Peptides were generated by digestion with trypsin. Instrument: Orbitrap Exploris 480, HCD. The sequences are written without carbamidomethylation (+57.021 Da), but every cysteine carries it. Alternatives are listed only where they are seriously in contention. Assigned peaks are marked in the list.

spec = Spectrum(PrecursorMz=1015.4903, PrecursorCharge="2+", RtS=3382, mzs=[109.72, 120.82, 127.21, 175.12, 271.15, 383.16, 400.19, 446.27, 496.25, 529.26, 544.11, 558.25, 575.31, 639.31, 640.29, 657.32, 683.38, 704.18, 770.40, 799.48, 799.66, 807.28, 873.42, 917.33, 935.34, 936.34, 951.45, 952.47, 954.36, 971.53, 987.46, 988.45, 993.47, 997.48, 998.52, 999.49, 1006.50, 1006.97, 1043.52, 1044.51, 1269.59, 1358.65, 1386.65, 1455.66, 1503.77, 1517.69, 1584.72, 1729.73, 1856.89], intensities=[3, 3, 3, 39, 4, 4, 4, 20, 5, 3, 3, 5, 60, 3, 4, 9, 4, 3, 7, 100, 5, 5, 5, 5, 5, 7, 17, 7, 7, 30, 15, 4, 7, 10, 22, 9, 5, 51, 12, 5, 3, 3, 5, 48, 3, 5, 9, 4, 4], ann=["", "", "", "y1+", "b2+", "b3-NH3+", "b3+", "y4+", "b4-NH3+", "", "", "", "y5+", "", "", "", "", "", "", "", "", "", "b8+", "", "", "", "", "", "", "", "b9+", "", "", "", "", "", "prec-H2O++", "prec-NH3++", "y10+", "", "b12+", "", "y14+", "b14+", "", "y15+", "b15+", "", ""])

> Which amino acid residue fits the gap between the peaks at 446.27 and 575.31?
They sit 129.04 apart, and that matches glutamate (E) (residue mass 129.04).

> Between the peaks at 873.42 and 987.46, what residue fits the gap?
The residue mass of asparagine (N) is 114.04, which matches the gap of 114.04.

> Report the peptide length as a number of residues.
19 residues long.

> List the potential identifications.
NREIMGATNPANADEGTIR - confident, 99%